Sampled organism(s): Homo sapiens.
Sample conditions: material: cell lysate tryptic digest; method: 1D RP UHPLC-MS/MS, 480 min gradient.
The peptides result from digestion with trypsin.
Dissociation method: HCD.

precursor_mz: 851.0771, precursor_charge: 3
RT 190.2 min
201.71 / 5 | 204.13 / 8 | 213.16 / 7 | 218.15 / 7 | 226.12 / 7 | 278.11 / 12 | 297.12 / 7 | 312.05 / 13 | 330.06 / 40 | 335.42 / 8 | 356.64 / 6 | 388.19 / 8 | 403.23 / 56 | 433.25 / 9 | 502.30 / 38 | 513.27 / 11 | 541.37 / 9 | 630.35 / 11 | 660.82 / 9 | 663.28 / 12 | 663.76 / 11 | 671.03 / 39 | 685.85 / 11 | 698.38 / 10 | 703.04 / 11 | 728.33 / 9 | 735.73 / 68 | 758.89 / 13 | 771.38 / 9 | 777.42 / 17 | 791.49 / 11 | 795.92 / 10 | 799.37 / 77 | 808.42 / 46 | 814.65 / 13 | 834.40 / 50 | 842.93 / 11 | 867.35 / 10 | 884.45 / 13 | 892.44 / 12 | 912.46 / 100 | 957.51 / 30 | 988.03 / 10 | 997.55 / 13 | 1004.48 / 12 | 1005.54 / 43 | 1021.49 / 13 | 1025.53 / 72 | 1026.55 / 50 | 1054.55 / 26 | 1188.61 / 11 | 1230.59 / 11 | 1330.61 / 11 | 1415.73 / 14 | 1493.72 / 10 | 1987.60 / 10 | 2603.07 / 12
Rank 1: (+43.01)-TSRPENAIIYNNNEDFQVGQAK - almost certain, 99%
Precursor mass error: -0.2 ppm
Cleavages seen: 13 of 21
From protein: Transketolase (TKT, P29401)
Protein positions: 472-493
Peak assignments: 912.46: b8+, 799.37: b7+, 1025.53: b9+, 403.23: y4+, 502.30: y5+, 777.42: y7+, 884.45: a8+, 1021.49: y9+, 892.44: y8+, 1004.48: y9-NH3+, 1188.61: b10+, 513.27: b9++, 630.35: y6+, 728.33: b6+, 388.19: b3+, 218.15: y2+